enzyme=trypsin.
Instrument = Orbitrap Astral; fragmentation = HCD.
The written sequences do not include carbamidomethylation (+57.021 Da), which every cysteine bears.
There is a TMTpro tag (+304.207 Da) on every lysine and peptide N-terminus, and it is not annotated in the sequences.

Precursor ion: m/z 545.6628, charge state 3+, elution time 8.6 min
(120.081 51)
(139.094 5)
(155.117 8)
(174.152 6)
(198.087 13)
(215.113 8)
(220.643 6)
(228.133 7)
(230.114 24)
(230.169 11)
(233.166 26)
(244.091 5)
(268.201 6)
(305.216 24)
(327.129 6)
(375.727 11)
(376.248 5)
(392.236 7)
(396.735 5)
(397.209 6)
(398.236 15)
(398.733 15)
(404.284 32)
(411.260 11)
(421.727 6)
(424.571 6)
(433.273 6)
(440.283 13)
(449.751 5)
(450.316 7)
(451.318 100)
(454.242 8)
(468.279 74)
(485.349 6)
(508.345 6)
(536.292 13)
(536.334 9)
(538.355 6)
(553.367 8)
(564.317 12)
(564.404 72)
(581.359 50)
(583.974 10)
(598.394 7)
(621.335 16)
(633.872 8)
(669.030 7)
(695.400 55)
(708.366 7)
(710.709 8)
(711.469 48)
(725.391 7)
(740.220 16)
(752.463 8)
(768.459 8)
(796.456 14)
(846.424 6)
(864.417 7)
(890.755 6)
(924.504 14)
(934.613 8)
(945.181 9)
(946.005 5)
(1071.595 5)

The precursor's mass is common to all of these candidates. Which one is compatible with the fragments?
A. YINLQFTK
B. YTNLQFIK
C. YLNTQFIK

C
Matches among the b and y ions: 4 for A, 7 for B and 9 for C.

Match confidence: 0.99
Labelled peaks: [(120.08, "immonium F"), (228.13, "internal-LN"), (230.11, "internal-TQ"), (305.22, "whole tag"), (440.28, "a1"), (451.32, "y1"), (468.28, "b1"), (553.37, "a2"), (564.40, "y2"), (581.36, "b2"), (695.40, "b3"), (711.47, "y3"), (768.46, "a4"), (796.46, "b4"), (924.50, "b5"), (1071.60, "b6")]